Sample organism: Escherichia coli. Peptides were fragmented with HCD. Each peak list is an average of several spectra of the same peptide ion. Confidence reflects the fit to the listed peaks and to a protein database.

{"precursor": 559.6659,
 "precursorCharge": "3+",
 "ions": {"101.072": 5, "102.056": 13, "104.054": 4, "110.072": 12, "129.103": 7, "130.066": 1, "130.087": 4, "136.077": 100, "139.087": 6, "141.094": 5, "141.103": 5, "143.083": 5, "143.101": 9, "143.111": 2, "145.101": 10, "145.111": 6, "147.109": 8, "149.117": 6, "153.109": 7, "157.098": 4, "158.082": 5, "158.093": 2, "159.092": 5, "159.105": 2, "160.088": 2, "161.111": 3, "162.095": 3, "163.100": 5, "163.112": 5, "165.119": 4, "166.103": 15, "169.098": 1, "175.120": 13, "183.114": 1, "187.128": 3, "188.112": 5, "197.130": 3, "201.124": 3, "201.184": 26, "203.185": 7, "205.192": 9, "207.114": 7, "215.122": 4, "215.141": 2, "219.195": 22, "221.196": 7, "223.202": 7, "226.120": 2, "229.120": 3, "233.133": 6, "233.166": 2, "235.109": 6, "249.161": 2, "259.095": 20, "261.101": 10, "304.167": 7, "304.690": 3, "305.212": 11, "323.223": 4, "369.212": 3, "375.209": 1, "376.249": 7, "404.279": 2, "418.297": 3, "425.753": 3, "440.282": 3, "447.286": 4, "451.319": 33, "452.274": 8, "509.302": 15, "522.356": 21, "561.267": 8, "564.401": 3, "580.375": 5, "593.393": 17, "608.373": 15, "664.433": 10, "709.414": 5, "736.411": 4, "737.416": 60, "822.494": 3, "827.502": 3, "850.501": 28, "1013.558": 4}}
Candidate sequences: {"(+304.21)-FGVEIYAAAK(+304.21)": "99%"}
Formula: C65[13C]14H125N17[15N]2O20
From protein: Probable transcriptional regulatory protein YeeN (yeeN, P0A8A2)
Organism: Escherichia coli
Stretches of unproven order: F1-G2
Ion assignments: 102.056: E immonium, 129.103: int(GV-CO), 136.077: Y immonium, 143.083: int(AA), 157.098: int(GV), 201.124: int(VE-CO), 207.114: int(YA-CO), 229.120: int(VE), 235.109: int(YA), 305.212: tag ion, 451.319: y(1), 509.302: b(2), 522.356: y(2), 580.375: a(3), 593.393: y(3), 608.373: b(3), 664.433: y(4), 709.414: a(4), 737.416: b(4), 822.494: a(5), 827.502: y(5), 850.501: b(5), 1013.558: b(6)